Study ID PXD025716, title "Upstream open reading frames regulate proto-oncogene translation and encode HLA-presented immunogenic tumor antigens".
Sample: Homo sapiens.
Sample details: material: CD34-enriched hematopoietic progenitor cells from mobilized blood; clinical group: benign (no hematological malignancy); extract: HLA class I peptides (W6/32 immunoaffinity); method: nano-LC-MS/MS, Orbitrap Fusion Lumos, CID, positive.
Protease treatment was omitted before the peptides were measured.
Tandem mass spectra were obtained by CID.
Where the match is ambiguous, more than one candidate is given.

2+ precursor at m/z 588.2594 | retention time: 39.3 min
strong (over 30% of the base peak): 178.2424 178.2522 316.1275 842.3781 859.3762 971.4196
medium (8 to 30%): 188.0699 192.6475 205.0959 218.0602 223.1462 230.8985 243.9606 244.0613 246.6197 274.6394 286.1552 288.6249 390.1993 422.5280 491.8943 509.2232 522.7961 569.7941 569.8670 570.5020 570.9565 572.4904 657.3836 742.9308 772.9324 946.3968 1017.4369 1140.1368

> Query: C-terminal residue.
W, that is, tryptophan.

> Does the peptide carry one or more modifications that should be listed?
No, none.

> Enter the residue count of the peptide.
Residues: 10.

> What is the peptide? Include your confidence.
{"SAASPHYQEW": "firm"}

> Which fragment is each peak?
{"971.4196": "b9", "859.3762": "y6", "316.1275": "y2-H2O", "842.3781": "b8", "946.3968": "y7", "509.2232": "y8^2", "1017.4369": "y8", "205.0959": "y1"}

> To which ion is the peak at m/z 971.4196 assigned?
The identity of the m/z 971.4196 peak is b9: the first 9 residues (SAASPHYQE), charge 1+.

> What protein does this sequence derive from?
Sterile alpha motif domain-containing protein 1 (SAMD1, Q6SPF0), residues 25 to 34.

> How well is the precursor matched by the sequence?
The calculated value is m/z 588.2594, and the resulting error is -0.1 ppm.